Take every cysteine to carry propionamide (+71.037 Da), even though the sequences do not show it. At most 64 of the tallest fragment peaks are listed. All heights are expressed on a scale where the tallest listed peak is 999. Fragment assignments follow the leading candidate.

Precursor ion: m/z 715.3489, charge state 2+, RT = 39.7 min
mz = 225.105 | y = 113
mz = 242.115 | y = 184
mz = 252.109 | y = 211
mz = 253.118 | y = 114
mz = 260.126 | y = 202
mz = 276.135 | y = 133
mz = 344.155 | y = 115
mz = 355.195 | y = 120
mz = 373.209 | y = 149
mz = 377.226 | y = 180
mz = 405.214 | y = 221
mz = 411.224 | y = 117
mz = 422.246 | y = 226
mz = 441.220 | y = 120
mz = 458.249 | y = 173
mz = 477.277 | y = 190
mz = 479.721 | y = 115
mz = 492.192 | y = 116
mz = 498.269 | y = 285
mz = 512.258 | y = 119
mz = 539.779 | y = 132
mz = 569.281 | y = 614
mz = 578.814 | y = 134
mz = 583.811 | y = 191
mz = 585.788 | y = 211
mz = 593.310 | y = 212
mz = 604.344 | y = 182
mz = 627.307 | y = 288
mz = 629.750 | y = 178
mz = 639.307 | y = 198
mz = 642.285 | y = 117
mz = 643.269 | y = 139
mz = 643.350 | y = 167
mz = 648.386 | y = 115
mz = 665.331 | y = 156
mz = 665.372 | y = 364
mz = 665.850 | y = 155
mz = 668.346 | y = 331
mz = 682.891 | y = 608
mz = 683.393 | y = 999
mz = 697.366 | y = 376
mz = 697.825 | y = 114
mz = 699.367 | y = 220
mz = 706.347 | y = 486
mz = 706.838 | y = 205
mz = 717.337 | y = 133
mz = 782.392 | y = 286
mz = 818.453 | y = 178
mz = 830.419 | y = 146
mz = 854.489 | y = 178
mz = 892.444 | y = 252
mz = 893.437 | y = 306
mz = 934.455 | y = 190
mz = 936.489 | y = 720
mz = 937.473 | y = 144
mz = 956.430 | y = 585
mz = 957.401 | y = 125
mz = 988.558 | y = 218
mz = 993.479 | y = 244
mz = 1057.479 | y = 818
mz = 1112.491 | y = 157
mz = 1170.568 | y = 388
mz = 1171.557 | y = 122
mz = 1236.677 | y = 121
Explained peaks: 422.246 y3 +QFK; 569.281 y4 +M[+15.9949]; 668.346 y5 +V; 782.392 y6 +N; 956.430 y7 +C; 1057.479 y8 +T; 1170.568 y9 +L; 585.788 y9^2+; 260.126 b3 +TGT; 373.209 b4 +L; 405.214 y3-NH3; 604.344 y5-CH4SO; 892.444 y7-CH4SO; 993.479 y8-CH4SO; 627.307 y10-H2O^2+; 242.115 b3-H2O; 355.195 b4-H2O; 706.347 precursor-H2O^2+; 706.838 precursor-NH3^2+
Candidate: TGTLTCNVM[+15.9949]QFK [0.99]
Mods: oxidation on M9
Formula: C60H100N16O20S2
Monoisotopic mass: 1428.6741 Da
Explained intensity: 39%
Bonds covered: 7 of 11
Taxon: Homo sapiens
Observed mass: 1428.683 Da

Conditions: Sample from Homo sapiens. Experimental condition: material: cerebral cortex; clinical group: chronic traumatic encephalopathy; extract: sarkosyl-insoluble fraction. Digestion enzyme: trypsin. The instrument in this experiment was timsTOF Pro.